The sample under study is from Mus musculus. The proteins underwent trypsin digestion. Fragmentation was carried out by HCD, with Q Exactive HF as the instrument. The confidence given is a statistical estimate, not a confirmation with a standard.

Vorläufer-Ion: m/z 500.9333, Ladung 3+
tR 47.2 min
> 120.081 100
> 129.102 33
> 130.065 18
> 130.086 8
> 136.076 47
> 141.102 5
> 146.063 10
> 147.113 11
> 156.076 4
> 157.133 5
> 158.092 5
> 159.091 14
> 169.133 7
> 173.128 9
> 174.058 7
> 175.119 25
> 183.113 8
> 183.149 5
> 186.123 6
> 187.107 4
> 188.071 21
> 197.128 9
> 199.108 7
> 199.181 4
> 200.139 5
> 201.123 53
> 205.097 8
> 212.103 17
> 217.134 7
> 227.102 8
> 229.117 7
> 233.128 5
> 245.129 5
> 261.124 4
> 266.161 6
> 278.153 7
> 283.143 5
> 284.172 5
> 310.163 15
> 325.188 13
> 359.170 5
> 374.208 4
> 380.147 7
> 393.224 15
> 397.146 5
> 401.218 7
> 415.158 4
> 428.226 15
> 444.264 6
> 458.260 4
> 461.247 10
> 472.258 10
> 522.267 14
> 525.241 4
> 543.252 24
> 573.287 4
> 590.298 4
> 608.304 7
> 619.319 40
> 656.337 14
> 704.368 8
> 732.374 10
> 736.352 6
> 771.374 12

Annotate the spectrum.
120.081 immonium F, 129.102 y_1-H2O, 130.086 y_1-NH3, 136.076 immonium Y, 147.113 y_1, 217.134 a_2, 245.129 b_2, 266.161 y_2-H2O, 284.172 y_2, 325.188 int(PNL), 359.170 b_3, 374.208 int(LPY), 397.146 int(DGSH), 428.226 y_4, 444.264 a_4, 472.258 b_4, 525.241 y_5-H2O, 543.252 y_5, 656.337 y_6, 732.374 b_6

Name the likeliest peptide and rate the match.
1. FPNLPYLIDGSHK | 0.99